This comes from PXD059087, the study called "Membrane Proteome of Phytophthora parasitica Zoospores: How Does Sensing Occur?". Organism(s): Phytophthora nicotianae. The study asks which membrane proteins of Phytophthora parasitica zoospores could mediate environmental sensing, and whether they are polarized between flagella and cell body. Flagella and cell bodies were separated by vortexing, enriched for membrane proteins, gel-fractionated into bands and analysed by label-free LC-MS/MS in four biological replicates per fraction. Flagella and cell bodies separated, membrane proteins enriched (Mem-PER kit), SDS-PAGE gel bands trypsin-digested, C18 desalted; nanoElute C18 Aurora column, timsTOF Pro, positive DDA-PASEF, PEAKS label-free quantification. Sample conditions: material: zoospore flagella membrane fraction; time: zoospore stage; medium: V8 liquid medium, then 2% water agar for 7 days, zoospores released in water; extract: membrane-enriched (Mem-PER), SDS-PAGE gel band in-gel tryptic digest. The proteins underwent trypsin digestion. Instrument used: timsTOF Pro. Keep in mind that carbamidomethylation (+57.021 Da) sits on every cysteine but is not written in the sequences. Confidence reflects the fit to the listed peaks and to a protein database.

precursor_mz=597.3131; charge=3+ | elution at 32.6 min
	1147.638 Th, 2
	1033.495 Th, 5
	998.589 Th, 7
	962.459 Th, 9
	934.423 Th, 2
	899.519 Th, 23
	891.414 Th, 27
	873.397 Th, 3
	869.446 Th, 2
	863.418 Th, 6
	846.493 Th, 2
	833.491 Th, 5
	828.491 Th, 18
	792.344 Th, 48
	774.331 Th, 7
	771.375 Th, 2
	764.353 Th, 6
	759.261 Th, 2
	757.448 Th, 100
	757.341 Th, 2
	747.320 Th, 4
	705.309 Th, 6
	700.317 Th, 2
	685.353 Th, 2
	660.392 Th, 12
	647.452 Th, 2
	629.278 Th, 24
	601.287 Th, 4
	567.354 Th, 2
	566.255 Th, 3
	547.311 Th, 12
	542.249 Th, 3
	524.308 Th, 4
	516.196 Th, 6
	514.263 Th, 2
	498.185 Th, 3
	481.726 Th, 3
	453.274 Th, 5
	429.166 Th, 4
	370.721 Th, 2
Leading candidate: SPESDIYVAAPIIEASK
Confidence: 99%
Alternatives: none
Molecular formula: C80H128N18O28
Theoretical neutral mass: 1788.9145 Da
Mass error: +1.6 ppm
Explained intensity: 89%
Bond coverage: 8 of 16
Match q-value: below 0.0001
Protein match: Histone-lysine N-methyltransferase (AM587_10011003, W2N658)
Location: 99-115
Protein's organism: Phytophthora nicotianae
Neutral mass: 1788.917 Da
Peak identities: internal-PESD at 429.166, internal-PIIE at 453.274, b5-H2O+ at 498.185, b5+ at 516.196, internal-PIIEA at 524.308, internal-PESDI at 542.249, y5+ at 547.311, a6+ at 601.287, b6+ at 629.278, y6+ at 660.392, internal-PESDIY at 705.309, y7+ at 757.448, a7+ at 764.353, b7-H2O+ at 774.331, b7+ at 792.344, y8+ at 828.491, a8+ at 863.418, b8-H2O+ at 873.397, b8+ at 891.414, y9+ at 899.519, b9+ at 962.459, y10+ at 998.589, b10+ at 1033.495